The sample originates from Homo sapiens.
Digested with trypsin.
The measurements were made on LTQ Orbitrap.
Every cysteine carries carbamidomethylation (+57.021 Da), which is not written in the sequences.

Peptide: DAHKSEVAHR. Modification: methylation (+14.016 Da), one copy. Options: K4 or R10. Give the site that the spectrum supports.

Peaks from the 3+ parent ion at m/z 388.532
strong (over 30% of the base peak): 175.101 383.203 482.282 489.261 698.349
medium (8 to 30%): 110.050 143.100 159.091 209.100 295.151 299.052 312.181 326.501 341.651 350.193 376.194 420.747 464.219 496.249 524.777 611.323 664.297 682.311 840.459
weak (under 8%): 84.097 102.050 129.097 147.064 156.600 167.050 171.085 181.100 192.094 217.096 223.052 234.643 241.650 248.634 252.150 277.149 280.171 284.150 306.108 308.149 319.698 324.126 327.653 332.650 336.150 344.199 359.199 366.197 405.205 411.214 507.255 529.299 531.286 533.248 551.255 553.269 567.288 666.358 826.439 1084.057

The modification is assigned to K4: DAHK[Methyl]SEVAHR. Localization to K4 is in line with y2 at 312.181, y4 at 482.282 and y6 at 698.349; localization to R10 is not.

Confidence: probable, 90%
Peak identities: 698.349 [y6]; 482.282 [y4]; 489.261 [y8^2]; 312.181 [y2]; 840.459 [y7]; 682.311 [b6]; 524.777 [y9^2]; 611.323 [y5]; 350.193 [y9^3]; 496.249 [int HK[Methyl]SE]; 209.100 [int AH]; 664.297 [b6-18]; 295.151 [y2-17]; 324.126 [b3]; 241.650 [y4^2]; 332.650 [b6-18^2]; 553.269 [b5]